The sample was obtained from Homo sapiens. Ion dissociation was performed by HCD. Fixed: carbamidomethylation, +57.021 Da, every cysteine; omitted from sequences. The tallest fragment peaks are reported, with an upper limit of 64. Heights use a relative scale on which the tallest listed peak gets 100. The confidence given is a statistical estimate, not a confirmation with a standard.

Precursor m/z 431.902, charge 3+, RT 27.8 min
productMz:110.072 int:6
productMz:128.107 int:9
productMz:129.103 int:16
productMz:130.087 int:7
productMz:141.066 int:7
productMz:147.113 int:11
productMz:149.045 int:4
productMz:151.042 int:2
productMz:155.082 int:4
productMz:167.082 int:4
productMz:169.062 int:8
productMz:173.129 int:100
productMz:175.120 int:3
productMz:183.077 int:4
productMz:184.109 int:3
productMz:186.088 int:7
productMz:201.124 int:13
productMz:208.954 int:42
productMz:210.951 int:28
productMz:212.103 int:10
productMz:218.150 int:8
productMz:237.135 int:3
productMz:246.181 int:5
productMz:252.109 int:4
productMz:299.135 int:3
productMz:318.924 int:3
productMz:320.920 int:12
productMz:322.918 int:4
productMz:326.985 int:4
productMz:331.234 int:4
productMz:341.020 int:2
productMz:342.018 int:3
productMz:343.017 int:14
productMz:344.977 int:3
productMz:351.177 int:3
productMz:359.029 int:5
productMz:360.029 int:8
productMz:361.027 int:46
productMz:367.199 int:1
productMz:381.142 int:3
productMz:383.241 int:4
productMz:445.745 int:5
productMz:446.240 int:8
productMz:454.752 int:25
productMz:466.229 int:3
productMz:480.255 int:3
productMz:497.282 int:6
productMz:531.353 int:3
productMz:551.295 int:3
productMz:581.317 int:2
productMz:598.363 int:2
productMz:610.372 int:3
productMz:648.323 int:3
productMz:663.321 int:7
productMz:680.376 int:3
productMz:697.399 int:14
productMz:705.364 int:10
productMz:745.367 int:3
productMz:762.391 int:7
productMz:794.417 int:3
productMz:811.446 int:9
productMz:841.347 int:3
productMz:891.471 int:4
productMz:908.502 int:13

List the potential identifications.
SIANPNSLNHVK [99%]

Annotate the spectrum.
110.07 → immonium H
129.10 → y1-H2O
130.09 → y1-NH3
147.11 → y1
173.13 → a2
184.11 → int. NP-CO
186.09 → int. AN
201.12 → b2
212.10 → int. NP
237.14 → int. HV
246.18 → y2
252.11 → int. NH
299.14 → int. PNS
351.18 → int. NHV
383.24 → y3
445.75 → y8-H2O++
446.24 → y8-NH3++
454.75 → y8++
466.23 → b5-NH3
480.26 → y4-NH3
497.28 → y4
610.37 → y5
663.32 → int. PNSLNH
680.38 → y6-NH3
697.40 → y6
794.42 → y7-NH3
811.45 → y7
891.47 → y8-NH3
908.50 → y8

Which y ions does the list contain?
y1, y2, y3, y4, y5, y6, y7 and y8.